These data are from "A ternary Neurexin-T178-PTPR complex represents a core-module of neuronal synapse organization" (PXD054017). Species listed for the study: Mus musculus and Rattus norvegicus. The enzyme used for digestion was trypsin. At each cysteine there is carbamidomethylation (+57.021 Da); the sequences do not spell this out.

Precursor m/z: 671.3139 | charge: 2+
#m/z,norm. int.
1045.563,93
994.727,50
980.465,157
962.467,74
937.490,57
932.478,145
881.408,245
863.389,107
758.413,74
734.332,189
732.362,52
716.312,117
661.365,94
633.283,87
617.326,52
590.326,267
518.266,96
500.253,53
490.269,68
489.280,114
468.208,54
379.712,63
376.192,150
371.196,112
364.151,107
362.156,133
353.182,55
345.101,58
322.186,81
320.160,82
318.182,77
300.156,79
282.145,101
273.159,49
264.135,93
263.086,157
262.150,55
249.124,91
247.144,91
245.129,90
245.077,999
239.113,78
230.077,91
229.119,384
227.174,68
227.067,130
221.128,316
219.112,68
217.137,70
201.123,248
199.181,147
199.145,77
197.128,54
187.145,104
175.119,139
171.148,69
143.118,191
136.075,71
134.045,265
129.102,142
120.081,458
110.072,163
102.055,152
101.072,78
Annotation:
- 134.05: y1 +D
- 263.09: y2 +E
- 362.16: y3 +V
- 249.12: b2 +TF
- 364.15: b3 +D
- 734.33: b7
- 881.41: b8 +F
- 980.47: b9 +V
- 245.08: y2-H2O
- 863.39: b8-H2O
- 962.47: b9-H2O
- 221.13: a2
- 171.15: internal-VV-CO
- 199.15: internal-VV
- 201.12: internal-VE-CO
- 219.11: internal-AF
- 229.12: internal-VE
- 247.14: internal-FV
- 282.15: internal-PTT-H2O
- 300.16: internal-PTT
- 318.18: internal-AFV
- 320.16: internal-TAF
- 371.20: internal-PTTA
- 617.33: internal-PTTAFV
- 102.06: E immonium
- 120.08: F immonium
Proposed sequence: TFDPTTAFVVED, probability 99%
Mods: none | Elemental formula: C61H88N12O22 | Theoretical neutral mass: 1340.6136 Da | Intensity explained: 57% | Measured neutral mass: 1340.613 Da | Specificity: one end was not made by the enzyme | Residues whose order the peaks leave open: T1-F2, P4-A7